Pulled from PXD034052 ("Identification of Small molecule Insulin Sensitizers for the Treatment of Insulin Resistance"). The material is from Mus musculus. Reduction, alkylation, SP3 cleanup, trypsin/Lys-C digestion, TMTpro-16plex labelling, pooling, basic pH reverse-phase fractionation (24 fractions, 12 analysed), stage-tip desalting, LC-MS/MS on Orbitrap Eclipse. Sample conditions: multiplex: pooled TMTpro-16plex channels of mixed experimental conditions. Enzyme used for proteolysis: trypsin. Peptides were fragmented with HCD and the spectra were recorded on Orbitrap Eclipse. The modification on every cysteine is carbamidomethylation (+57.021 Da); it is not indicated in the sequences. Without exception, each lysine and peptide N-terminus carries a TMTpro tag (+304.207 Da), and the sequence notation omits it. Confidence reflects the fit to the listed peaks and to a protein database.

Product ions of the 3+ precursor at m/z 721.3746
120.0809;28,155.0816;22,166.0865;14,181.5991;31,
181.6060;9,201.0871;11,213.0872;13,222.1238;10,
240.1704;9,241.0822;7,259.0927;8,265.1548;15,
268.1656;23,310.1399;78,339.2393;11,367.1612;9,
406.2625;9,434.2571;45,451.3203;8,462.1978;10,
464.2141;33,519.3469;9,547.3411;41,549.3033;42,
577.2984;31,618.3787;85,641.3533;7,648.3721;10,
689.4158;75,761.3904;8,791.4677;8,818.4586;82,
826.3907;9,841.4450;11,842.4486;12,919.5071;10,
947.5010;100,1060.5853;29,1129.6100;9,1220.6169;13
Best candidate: EIAAEELCTPPDPGLVF - secure, 99%
Modifications: only the fixed ones; Calculated monoisotopic mass: 2161.0938 Da; Precursor error: +3.8 ppm; Share of listed intensity explained: 81%; Bond coverage: 11 of 16; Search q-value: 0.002; Species: Mus musculus; Observed mass: 2161.102 Da; Cleavage: one end was not made by the enzyme
Explained peaks:
y1	166.0865
y2	265.1548
y8	841.4450
b1	434.2571
b2	547.3411
b3	618.3787
b4	689.4158
b5	818.4586
b6	947.5010
b7	1060.5853
b8	1220.6169
a1	406.2625
a2	519.3469
a6	919.5071
internal-PG	155.0816
internal-AE	201.0871
internal-PD	213.0872
internal-EE-H2O	241.0822
internal-EE	259.0927
internal-PGL	268.1656
internal-PPD	310.1399
internal-PDPG	367.1612
internal-PPDPG	464.2141
internal-PPDPGL	577.2984
Imm-F	120.0809